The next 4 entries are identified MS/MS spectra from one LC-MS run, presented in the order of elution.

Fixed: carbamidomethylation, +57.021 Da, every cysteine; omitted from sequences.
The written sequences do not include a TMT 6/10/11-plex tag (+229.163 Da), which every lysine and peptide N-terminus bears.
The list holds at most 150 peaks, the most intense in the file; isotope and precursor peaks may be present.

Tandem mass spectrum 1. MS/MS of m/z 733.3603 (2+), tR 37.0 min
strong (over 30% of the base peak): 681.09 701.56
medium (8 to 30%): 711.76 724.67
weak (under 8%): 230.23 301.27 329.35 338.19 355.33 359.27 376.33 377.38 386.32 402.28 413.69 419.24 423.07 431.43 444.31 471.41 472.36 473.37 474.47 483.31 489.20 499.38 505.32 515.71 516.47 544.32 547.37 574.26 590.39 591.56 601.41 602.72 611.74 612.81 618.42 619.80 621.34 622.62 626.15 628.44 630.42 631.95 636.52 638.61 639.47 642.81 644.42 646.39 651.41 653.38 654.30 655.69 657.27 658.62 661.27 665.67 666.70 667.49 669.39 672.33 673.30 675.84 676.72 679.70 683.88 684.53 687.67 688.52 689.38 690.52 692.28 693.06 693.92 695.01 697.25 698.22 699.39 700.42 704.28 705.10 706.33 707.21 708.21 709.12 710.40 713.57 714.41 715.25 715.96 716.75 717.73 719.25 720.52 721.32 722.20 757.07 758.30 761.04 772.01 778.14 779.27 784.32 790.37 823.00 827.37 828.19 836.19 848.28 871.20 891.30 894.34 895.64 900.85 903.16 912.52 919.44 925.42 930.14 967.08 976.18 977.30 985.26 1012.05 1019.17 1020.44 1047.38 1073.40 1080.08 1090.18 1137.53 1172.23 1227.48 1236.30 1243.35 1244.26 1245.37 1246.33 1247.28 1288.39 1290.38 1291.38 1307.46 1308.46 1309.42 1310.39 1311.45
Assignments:
724.67,parent-18^2
919.44,b6
1047.38,b8
Candidate: VGLMCEGAPM(+15.99)R, 90%
Intensity explained: 8%; Bond coverage: 2 of 10

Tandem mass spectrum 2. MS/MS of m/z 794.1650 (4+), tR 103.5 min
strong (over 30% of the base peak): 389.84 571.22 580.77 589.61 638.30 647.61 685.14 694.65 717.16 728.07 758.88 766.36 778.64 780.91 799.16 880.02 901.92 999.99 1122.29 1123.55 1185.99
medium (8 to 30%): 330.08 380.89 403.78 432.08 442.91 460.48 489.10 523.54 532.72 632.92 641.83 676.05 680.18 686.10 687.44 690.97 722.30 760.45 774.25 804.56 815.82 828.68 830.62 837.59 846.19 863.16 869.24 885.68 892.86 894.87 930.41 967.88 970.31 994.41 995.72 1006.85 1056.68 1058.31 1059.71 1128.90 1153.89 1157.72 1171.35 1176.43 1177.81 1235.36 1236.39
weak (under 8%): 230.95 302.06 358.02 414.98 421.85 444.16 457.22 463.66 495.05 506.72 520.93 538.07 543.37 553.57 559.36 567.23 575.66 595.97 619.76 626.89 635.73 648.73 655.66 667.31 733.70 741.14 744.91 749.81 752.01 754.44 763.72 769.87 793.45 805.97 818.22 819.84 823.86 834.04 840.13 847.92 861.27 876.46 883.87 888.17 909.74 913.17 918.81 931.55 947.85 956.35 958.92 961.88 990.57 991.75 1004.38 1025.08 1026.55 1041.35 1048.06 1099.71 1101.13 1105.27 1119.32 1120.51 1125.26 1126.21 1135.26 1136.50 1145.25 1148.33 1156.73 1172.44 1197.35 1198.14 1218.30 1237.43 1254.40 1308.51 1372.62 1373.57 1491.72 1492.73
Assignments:
1185.99,y22^2
901.92,b16^2
999.99,y17^2
685.14,b18^3 or b12-18^2
758.88,b13^2
799.16,b21^3
1122.29,y9
994.41,y8
828.68,b15-18^2
967.88,b25^3
837.59,b15^2
804.56,b5
885.68,b23^3 or y15-18^2
1056.68,y18^2
894.87,y15^2
970.31,b17^2
1128.90,y20^2
667.31,b4
1372.62,y11
1026.55,b18^2
1373.57,y11 M+1
Candidate: VIQPHGGGSNPLEGTQHLQDVPYVM(+15.99)VR, 99%
Intensity explained: 23%; Bond coverage: 14 of 26

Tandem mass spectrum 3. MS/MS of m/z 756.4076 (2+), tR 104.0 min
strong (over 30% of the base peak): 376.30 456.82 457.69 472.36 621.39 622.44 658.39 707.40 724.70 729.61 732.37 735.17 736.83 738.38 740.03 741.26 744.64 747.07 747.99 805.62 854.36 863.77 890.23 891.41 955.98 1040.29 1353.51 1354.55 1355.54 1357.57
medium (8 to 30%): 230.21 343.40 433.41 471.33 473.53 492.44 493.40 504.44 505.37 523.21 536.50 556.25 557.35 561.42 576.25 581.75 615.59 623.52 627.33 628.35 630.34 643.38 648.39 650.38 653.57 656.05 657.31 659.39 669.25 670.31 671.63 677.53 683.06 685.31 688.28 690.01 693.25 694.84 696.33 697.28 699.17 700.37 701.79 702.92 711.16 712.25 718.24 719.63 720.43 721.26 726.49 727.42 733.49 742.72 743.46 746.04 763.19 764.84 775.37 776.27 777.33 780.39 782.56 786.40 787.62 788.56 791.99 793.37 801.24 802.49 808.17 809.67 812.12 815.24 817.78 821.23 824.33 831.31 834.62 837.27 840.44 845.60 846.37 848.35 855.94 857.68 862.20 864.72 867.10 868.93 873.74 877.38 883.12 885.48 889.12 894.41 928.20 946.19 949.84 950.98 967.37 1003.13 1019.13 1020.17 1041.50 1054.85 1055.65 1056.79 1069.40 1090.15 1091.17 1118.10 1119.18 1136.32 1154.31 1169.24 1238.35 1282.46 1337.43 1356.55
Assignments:
854.36,y5
707.40,y4
805.62,b4
472.36,b2
1040.29,y6
376.30,y1
658.39,b3
343.40,b1
630.34,a3
650.38,y3
473.53,b2 M+1
659.39,b3 M+1
Candidate: LEWFGCNK, 90%
Intensity explained: 11%; Bond coverage: 6 of 7

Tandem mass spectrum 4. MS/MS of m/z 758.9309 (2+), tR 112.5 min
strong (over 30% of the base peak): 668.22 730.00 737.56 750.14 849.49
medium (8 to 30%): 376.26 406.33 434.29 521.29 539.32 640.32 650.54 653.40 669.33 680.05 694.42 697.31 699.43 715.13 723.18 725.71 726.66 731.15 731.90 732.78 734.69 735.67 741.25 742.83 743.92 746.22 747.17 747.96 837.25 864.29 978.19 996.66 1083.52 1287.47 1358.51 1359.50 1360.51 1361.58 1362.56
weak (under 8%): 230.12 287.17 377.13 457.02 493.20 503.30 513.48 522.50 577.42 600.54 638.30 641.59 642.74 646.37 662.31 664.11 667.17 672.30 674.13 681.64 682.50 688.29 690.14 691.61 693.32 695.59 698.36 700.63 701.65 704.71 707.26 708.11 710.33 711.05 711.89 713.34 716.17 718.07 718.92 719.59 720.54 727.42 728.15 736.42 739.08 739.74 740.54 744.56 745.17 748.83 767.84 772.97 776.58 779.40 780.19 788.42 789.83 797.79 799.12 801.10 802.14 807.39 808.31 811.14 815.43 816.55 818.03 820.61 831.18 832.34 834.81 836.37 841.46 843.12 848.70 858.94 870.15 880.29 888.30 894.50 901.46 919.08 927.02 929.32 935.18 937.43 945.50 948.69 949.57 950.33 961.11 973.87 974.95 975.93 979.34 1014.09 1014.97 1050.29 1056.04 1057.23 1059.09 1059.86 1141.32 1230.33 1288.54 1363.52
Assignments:
849.49,y5
750.14,parent-18^2
668.22,b4
653.40,y3
640.32,a4
521.29,b3
1083.52,y7
996.66,y6
376.26,y1
539.32,y2
434.29,b2
669.33,b4 M+1
406.33,a2
287.17,b1
503.30,b3-18
493.20,a3
377.13,y1 M+1
Candidate: GFSFPVNYK, 99%
Intensity explained: 28%; Bond coverage: 7 of 8

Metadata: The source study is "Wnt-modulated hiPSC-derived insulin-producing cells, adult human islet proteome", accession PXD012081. The sample derives from Homo sapiens. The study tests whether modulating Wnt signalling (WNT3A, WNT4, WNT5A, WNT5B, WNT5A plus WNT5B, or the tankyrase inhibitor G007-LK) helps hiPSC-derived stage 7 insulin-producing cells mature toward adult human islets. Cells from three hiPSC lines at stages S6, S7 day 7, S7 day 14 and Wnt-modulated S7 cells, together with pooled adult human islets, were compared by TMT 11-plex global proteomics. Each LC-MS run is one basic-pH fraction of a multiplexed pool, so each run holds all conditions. Sample conditions: run type: fraction series; material: hiPSC-derived pancreatic endocrine cells and adult pancreatic islets (mixed in TMT pool); extract: basic pH reversed-phase peptide fraction. Digestion protease: trypsin. MS2 spectra: CID, acquired on Orbitrap Fusion. Fragment m/z values are accurate only to about 0.5.